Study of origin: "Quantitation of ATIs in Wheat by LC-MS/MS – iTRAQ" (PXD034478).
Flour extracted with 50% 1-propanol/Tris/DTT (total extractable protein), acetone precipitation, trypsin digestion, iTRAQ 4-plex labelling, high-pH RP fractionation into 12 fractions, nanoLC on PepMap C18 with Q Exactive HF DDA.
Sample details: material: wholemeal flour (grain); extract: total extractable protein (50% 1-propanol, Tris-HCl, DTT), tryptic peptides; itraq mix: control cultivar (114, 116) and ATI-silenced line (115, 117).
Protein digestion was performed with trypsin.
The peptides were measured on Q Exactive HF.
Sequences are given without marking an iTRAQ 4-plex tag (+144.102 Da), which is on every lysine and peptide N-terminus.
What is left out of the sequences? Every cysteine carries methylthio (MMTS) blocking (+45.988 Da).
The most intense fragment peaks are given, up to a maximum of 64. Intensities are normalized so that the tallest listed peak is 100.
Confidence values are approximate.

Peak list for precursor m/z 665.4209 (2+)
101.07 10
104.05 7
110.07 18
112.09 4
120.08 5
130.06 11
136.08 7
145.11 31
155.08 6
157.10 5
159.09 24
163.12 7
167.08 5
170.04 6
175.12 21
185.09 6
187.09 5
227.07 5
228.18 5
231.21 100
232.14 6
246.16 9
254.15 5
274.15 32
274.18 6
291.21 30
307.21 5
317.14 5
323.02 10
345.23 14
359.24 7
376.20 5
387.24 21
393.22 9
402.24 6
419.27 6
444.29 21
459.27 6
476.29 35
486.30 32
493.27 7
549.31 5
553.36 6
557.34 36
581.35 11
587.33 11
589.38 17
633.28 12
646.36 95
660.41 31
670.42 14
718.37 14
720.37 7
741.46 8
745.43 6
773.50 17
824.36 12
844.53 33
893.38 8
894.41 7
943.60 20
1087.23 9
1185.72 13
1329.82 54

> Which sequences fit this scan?
EIVALALGQK, very high, 99%

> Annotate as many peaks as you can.
291.21  y1
419.27  y2
476.29  y3
589.38  y4
660.41  y5
773.50  y6
844.53  y7
943.60  y8
274.15  b1
387.24  b2
486.30  b3
557.34  b4
670.42  b5
741.46  b6
274.18  y1-NH3
402.24  y2-NH3
459.27  y3-NH3
246.16  a1
359.24  a2
1329.82  prec
101.07  immonium Q
145.11  whole tag

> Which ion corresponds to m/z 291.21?
You are looking at y1 at m/z 291.21, which corresponds to the last residue (K), charge 1+.

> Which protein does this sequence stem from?
Cupin type-1 domain-containing protein (LOC123093119, A0A3B6ISM7, Triticum aestivum), residues 484 to 493 (shared; other genes: 4).